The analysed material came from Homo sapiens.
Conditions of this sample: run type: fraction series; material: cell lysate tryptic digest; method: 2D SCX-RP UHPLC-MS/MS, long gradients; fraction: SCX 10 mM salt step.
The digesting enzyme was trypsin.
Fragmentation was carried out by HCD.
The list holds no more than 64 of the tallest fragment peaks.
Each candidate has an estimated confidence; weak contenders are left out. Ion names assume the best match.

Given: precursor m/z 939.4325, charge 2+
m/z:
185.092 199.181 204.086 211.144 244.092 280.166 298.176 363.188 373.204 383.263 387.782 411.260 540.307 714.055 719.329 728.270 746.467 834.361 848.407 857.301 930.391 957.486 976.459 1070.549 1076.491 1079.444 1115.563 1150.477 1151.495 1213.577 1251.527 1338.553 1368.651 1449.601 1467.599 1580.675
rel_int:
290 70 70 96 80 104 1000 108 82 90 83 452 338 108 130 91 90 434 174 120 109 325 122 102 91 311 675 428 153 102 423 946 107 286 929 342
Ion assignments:
mz,ion
363.188,y3
719.329,y6
834.361,y7
1079.444,y9
1150.477,y10
1251.527,y11
1338.553,y12
1467.599,y13
1580.675,y14
185.092,b2
298.176,b3
411.260,b4
540.307,b5
1449.601,y13-H2O
280.166,b3-H2O
383.263,a4
211.144,int PL
Top hit: SPLIESTANMDNNQSQ[+0.9840]K
Confidence in the match: moderate
Close rivals: SPLIESTANMDNN[+0.9840]QSQK [very low]
Positional isomers that this scan does not fully resolve.
From protein: Protein phosphatase 1 regulatory subunit 12A (PPP1R12A, O14974); Taxon: Homo sapiens